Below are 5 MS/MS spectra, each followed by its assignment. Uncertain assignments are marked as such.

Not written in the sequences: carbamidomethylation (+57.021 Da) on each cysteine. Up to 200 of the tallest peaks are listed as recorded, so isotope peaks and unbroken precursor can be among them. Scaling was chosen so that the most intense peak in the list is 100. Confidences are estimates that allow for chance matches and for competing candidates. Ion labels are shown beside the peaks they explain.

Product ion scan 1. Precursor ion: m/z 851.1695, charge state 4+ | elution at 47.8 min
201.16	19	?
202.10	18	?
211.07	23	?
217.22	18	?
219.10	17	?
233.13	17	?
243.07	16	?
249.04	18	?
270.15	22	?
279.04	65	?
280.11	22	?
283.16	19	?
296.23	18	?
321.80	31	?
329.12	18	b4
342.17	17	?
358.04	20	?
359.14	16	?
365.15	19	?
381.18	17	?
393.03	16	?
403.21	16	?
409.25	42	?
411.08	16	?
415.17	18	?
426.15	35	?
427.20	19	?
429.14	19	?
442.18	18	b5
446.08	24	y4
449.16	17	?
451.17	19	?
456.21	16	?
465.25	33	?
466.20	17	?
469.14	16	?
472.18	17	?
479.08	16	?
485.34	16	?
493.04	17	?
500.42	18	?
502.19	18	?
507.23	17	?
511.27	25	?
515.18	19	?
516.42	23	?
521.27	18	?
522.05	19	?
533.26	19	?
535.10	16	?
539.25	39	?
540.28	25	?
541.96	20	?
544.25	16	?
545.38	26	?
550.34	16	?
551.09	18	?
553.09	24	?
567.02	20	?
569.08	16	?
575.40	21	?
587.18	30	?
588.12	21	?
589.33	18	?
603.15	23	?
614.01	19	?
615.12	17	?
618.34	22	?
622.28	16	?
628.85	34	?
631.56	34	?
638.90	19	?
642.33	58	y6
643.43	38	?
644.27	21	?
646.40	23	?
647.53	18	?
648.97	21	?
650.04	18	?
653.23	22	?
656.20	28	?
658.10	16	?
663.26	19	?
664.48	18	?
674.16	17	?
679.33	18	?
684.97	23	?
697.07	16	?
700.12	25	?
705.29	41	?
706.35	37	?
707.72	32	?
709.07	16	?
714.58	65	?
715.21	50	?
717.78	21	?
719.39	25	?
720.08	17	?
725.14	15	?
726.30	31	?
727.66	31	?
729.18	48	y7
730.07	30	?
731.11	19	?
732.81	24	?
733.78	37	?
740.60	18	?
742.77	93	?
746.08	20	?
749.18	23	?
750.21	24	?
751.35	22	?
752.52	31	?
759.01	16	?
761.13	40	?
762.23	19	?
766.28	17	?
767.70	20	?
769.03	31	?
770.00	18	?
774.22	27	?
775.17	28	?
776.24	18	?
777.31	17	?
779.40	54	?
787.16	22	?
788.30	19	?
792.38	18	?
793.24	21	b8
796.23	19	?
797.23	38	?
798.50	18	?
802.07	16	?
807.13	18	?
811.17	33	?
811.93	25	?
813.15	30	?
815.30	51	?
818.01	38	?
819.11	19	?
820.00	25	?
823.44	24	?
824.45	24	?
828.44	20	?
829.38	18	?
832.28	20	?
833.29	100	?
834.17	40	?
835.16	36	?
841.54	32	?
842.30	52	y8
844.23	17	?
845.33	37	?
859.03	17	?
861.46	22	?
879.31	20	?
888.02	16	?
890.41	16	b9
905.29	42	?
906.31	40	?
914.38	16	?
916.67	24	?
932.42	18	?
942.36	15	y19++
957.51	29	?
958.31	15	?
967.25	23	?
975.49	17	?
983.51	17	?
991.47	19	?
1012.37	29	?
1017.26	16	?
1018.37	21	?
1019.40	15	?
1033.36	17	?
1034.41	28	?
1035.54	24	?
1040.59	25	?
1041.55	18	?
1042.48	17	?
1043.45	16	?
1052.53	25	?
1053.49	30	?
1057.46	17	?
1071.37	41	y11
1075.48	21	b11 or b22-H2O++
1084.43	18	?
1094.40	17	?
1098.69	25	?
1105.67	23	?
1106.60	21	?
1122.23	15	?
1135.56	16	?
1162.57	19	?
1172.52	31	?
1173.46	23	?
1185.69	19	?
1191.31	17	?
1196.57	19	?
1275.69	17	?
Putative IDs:
1. SSPGLYTSPGQDSLQPTAVSPPYGGDISPVSPSR | probable
PTMs: none | Protein: Synaptopodin (SYNPO, Q8N3V7)

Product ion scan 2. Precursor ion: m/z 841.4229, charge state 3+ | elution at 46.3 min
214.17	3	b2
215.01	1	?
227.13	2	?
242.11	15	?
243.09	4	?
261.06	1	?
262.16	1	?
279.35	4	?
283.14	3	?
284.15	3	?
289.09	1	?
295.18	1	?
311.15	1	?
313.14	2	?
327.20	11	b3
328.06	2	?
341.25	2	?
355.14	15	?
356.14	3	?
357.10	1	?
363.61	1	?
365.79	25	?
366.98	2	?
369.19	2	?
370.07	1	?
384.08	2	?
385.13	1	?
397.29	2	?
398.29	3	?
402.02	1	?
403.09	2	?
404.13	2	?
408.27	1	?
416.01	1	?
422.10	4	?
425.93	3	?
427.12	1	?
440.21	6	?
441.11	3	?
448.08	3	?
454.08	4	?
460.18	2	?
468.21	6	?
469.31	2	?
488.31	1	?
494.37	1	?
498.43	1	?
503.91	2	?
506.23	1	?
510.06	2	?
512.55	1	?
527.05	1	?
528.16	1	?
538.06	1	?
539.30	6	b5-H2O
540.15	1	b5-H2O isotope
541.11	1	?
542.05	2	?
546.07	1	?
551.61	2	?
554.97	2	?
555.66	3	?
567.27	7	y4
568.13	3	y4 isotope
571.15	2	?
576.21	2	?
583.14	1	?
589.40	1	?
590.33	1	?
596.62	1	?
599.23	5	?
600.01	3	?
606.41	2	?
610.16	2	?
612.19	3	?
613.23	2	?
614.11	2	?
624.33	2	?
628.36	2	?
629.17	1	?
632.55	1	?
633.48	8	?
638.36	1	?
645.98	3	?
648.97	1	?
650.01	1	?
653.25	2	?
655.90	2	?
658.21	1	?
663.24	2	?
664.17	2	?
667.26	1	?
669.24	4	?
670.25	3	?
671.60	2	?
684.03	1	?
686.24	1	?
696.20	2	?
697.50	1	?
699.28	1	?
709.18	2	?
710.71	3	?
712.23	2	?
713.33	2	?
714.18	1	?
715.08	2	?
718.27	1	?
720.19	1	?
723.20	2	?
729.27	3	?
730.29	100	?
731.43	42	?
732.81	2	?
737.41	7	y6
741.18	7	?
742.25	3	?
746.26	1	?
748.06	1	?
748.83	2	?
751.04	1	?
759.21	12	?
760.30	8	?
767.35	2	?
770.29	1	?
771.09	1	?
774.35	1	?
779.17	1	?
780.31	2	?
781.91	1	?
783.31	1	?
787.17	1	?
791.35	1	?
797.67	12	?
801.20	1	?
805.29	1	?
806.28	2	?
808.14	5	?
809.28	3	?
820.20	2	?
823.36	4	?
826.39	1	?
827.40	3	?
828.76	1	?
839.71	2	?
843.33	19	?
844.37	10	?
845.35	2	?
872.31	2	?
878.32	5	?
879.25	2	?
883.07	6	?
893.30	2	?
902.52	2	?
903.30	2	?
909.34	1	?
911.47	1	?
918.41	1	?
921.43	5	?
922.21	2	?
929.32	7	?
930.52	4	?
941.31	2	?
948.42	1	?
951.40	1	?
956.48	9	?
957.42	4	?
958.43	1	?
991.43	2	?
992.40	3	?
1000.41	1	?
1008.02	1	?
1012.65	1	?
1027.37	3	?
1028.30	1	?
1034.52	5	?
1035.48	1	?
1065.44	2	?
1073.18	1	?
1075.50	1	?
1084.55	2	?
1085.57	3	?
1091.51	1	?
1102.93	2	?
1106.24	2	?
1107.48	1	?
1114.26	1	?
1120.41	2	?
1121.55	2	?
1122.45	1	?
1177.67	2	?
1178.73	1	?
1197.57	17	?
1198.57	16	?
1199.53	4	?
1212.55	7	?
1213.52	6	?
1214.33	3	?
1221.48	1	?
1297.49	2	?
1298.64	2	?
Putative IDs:
1. NVITEPIYPEVVHM[Oxidation]FAVNMFR | probable
PTMs: oxidation on M14 | Protein: Serine/threonine-protein phosphatase 2A 56 kDa regulatory subunit gamma isoform (PPP2R5C, Q13362)

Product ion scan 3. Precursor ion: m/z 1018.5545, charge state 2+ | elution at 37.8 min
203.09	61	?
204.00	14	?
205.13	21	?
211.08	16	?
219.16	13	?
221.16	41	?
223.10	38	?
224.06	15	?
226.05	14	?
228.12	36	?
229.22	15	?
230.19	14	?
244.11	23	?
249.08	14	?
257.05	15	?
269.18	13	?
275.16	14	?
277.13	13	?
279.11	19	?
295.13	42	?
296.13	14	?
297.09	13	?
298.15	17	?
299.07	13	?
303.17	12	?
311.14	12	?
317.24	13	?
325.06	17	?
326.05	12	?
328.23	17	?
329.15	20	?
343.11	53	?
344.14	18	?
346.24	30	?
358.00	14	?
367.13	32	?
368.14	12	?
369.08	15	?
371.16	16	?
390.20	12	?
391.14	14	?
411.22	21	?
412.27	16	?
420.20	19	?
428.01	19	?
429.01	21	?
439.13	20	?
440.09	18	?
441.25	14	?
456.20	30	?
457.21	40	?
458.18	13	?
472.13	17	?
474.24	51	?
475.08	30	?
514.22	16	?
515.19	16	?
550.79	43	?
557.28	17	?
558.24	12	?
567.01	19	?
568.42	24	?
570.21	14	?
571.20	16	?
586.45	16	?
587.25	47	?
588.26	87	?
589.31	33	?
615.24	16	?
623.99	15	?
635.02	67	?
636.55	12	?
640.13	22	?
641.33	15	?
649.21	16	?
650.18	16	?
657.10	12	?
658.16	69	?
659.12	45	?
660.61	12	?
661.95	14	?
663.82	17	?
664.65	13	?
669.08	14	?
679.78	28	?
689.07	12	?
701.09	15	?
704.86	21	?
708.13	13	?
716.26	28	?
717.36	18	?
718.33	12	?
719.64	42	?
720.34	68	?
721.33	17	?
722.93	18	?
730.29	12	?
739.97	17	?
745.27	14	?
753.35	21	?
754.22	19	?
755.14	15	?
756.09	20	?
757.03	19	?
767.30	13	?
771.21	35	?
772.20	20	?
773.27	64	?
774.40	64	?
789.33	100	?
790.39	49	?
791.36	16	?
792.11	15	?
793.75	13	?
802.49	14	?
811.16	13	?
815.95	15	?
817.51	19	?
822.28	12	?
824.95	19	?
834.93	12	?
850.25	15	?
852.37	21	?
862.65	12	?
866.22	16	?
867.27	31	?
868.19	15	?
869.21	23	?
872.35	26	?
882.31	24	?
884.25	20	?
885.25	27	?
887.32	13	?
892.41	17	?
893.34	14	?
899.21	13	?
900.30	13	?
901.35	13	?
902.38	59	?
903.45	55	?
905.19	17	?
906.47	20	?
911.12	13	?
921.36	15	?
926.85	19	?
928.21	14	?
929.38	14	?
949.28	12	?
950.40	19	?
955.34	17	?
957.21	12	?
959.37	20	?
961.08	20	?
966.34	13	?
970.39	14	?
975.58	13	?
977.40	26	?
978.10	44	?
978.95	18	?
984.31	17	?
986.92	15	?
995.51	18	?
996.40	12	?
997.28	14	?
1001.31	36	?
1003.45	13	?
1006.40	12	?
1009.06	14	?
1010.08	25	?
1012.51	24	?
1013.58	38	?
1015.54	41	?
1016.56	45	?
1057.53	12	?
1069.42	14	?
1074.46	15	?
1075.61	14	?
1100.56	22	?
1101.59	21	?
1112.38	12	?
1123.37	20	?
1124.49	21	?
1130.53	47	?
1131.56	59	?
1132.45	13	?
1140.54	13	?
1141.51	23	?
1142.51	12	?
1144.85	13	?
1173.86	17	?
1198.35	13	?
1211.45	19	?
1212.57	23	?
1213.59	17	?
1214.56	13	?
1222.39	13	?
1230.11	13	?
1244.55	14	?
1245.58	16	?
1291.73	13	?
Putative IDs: no reliable match

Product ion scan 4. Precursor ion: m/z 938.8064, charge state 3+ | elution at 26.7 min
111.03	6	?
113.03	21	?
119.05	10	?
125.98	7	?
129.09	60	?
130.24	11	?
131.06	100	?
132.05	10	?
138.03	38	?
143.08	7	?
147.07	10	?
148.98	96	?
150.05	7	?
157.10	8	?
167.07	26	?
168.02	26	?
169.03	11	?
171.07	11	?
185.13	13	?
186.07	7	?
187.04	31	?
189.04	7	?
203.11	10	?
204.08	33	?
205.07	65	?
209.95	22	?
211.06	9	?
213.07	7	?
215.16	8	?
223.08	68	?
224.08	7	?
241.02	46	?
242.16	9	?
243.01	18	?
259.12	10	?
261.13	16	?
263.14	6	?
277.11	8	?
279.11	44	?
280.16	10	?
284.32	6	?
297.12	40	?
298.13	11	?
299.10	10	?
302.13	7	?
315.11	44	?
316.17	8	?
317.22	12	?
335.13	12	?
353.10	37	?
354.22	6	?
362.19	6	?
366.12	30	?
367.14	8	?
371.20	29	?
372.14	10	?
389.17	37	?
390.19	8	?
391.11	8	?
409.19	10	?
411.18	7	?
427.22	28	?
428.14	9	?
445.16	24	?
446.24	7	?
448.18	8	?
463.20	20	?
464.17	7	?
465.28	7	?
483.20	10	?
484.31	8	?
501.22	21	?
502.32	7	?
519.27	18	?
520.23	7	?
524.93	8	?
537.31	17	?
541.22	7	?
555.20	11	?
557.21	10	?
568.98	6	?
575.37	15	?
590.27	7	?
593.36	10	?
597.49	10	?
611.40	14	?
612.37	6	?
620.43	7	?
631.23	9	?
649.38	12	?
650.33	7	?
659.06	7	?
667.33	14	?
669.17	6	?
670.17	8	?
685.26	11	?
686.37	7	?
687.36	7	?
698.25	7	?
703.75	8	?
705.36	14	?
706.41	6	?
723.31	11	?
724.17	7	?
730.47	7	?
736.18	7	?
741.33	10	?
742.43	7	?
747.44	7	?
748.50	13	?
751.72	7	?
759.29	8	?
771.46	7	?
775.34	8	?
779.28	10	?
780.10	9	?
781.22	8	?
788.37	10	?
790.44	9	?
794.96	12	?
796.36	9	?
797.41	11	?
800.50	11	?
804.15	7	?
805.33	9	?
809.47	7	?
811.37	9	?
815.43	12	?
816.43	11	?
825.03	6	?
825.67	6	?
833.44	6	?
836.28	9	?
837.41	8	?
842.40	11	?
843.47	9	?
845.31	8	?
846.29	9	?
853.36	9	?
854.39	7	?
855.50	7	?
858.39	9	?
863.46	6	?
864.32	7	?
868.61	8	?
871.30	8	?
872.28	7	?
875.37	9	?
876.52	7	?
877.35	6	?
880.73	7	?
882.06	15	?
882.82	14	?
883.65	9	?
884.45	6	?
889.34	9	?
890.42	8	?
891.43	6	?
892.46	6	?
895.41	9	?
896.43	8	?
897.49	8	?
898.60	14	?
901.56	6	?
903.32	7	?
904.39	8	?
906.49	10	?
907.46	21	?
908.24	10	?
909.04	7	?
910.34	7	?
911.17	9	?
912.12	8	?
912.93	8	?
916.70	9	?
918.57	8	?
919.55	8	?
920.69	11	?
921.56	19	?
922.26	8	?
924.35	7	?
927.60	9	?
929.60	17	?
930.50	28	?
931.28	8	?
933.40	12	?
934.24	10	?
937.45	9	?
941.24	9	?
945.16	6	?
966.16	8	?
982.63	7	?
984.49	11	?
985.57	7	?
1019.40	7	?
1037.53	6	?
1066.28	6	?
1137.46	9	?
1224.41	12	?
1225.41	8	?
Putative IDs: unknown

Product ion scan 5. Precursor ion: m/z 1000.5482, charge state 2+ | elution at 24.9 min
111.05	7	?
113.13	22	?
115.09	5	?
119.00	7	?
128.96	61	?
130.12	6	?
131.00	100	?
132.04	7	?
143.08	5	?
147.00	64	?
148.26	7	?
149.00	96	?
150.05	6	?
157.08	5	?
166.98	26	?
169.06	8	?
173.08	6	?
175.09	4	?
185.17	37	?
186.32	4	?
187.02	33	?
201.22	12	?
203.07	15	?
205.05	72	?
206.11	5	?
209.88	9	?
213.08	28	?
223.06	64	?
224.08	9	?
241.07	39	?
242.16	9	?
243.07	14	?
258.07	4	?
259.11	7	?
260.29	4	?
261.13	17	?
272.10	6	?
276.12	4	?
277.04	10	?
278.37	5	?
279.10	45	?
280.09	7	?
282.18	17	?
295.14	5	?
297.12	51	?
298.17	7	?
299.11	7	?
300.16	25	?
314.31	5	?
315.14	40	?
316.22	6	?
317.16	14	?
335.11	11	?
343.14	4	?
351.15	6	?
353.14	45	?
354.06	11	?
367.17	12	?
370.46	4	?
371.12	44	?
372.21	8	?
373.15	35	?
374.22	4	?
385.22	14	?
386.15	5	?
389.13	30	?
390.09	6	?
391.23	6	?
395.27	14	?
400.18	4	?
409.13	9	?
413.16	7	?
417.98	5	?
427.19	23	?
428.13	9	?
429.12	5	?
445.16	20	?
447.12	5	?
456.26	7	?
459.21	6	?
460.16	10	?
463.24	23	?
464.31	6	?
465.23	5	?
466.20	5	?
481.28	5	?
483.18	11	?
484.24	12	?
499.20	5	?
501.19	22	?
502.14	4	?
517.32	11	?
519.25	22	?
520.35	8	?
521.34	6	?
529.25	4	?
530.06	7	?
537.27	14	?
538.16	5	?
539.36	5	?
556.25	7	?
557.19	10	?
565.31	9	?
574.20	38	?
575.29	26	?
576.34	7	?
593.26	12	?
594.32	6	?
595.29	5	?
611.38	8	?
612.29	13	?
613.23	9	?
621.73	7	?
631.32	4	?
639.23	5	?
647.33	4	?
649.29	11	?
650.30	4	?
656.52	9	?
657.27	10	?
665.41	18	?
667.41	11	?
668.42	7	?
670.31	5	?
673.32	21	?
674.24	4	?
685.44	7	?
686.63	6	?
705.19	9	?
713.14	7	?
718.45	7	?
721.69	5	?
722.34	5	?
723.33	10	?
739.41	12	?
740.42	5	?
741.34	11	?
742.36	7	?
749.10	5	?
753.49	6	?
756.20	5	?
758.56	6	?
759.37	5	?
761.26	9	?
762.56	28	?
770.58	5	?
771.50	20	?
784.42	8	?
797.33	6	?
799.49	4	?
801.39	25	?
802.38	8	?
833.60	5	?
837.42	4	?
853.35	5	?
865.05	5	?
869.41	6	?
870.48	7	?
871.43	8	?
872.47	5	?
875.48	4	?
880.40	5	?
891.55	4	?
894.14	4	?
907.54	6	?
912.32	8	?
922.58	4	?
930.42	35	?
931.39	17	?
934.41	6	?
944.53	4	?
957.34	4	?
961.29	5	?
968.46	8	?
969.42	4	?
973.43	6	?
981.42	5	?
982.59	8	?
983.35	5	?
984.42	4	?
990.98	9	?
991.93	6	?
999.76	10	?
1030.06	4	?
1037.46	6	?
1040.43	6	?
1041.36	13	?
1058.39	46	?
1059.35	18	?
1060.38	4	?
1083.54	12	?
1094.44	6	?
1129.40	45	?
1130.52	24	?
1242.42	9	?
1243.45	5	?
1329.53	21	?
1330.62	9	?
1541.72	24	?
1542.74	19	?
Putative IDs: none found

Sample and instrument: Organism of origin: Homo sapiens. Cleavage enzyme: trypsin. The instrument in this experiment was Orbitrap Fusion Lumos. Fragment m/z values are accurate only to about 0.5.